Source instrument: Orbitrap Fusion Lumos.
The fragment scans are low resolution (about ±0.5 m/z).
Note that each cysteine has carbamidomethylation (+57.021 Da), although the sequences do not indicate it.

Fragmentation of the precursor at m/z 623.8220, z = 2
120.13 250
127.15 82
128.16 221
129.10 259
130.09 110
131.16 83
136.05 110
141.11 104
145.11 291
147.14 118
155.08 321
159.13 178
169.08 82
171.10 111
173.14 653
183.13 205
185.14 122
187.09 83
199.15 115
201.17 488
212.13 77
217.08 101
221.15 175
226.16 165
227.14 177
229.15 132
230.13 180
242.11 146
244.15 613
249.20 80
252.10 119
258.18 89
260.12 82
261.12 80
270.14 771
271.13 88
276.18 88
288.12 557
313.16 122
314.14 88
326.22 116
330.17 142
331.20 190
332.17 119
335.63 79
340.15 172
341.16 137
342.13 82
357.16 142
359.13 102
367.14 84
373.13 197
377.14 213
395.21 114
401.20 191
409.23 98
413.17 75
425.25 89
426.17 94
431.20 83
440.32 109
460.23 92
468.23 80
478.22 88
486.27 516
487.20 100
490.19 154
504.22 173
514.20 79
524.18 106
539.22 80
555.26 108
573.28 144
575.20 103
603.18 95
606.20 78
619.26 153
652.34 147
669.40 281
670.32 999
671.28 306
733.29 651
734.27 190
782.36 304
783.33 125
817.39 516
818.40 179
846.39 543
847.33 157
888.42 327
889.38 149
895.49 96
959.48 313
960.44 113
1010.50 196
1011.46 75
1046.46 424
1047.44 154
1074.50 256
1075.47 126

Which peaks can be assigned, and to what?
147.14 (y1 +K), 244.15 (y2 +P), 357.16 (y3 +L), 504.22 (y4 +M[Oxidation]), 619.26 (y5 +D), 733.29 (y6 +N), 367.14 (y6^2), 846.39 (y7 +L), 959.48 (y8 +L), 1074.50 (y9 +D), 173.14 (b2 +AT), 288.12 (b3 +D), 401.20 (b4 +L), 514.20 (b5 +L), 129.10 (y1-H2O), 226.16 (y2-H2O), 227.14 (y2-NH3), 340.15 (y3-NH3), 486.27 (y4-H2O), 155.08 (b2-H2O), 270.14 (b3-H2O), 145.11 (a2), 260.12 (a3), 373.13 (a4), 734.27 (y6+i), 847.33 (y7+i), 960.44 (y8+i), 1075.47 (y9+i)

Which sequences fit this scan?
ATDLLNDM[Oxidation]LPK
Match confidence: 0.99

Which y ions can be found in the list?
y1, y2, y3, y4, y5, y6, y7, y8 and y9.

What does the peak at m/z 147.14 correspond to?
The peak at m/z 147.14 is the ion y1, which here means the last residue (K), charge 1+.

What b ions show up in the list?
b2, b3, b4 and b5.